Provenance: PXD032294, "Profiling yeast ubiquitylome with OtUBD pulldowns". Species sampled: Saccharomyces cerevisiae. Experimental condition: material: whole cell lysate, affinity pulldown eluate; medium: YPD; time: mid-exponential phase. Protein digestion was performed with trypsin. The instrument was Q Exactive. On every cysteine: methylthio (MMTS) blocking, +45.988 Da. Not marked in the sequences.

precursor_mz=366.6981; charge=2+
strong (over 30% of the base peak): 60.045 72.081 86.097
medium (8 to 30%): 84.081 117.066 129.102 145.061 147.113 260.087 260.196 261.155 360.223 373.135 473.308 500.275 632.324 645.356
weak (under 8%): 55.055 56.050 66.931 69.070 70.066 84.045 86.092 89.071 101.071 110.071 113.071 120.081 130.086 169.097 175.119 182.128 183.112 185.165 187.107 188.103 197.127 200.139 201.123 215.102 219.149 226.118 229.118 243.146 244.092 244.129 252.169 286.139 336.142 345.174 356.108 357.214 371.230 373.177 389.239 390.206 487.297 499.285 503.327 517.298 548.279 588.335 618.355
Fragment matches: 147.113 y1 +K, 261.155 y2 +N, 360.223 y3 +V, 473.308 y4 +L, 588.335 y5 +D, 645.356 y6 +G, 145.061 b2 +SG, 260.087 b3 +D, 129.102 y1-H2O, 130.086 y1-NH3, 243.146 y2-H2O, 244.129 y2-NH3, 60.045 a1, 117.066 a2, 201.123 internal DL-CO, 229.118 internal DL, 286.139 internal GDL, 72.081 V immonium, 84.081 K-NH3 immonium, 86.097 L/I immonium
Likeliest peptide: SGDLVNK (confidence 0.99)
PTMs: none | Chemical formula: C30H53N9O12 | Mass error: +0.4 ppm | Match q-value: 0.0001 | Protein match: Arrestin-related trafficking adapter 6 (ALY1, P36117) | Protein positions: 449-455 | Taxon: Saccharomyces cerevisiae | Stretches of unproven order: none